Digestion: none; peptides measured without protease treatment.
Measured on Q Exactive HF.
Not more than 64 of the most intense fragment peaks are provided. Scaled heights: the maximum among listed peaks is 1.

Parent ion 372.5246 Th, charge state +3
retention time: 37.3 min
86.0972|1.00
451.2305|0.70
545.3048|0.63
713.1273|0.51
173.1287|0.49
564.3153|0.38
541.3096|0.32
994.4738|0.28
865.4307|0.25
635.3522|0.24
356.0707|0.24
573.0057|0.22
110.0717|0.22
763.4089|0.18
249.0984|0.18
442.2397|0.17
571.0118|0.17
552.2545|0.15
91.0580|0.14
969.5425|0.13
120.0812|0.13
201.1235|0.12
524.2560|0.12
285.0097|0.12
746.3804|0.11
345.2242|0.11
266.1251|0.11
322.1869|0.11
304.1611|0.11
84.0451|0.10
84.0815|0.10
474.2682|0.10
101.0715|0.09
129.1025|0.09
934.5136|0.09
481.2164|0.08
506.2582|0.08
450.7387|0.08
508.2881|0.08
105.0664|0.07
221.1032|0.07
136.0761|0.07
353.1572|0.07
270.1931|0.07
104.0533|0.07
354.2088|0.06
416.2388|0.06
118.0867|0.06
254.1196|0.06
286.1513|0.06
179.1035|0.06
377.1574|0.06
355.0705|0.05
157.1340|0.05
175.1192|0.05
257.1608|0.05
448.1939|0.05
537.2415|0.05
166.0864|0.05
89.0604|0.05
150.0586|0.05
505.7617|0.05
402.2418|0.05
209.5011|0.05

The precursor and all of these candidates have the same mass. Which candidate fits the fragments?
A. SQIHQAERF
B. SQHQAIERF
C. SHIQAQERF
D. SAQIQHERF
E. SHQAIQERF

Pick B, SQHQAIERF.

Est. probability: 99%
Identified fragments:
86.0972,Imm-L/I
451.2305,y3
564.3153,y4
635.3522,y5
110.0717,Imm-H
763.4089,y6
552.2545,b5
120.0812,Imm-F
524.2560,a5
746.3804,y6-NH3
322.1869,y2
84.0451,Imm-E-H2O
101.0715,Imm-Q
481.2164,b4
506.2582,y8-NH3 2+
450.7387,y7 2+
353.1572,b3
166.0864,y1
505.7617,y8-H2O 2+